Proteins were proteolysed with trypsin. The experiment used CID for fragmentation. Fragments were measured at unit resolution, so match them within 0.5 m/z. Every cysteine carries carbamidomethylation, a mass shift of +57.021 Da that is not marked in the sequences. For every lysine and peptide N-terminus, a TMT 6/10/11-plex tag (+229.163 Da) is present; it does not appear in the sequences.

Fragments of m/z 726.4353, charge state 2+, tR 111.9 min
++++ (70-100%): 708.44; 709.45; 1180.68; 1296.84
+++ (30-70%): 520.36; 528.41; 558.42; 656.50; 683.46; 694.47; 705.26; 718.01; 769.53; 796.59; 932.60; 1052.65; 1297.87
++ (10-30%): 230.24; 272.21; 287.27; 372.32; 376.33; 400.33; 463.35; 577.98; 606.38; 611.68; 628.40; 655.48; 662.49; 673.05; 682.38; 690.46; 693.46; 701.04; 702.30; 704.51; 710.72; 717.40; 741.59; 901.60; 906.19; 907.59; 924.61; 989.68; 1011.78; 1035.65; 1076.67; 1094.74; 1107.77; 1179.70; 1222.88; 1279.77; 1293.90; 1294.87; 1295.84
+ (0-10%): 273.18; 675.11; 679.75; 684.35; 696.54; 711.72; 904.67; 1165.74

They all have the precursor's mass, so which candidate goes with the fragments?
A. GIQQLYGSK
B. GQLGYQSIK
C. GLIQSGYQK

A, GIQQLYGSK.

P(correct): 0.99
Marked peaks: 376.33 -> y1; 463.35 -> y2; 520.36 -> y3; 683.46 -> y4; 796.59 -> y5; 924.61 -> y6; 1052.65 -> y7; 1165.74 -> y8; 287.27 -> b1; 400.33 -> b2; 528.41 -> b3; 656.50 -> b4; 769.53 -> b5; 932.60 -> b6; 989.68 -> b7; 1076.67 -> b8; 907.59 -> y6-NH3; 1035.65 -> y7-NH3; 372.32 -> a2; 741.59 -> a5; 717.40 -> p-H2O++; 684.35 -> y4 13C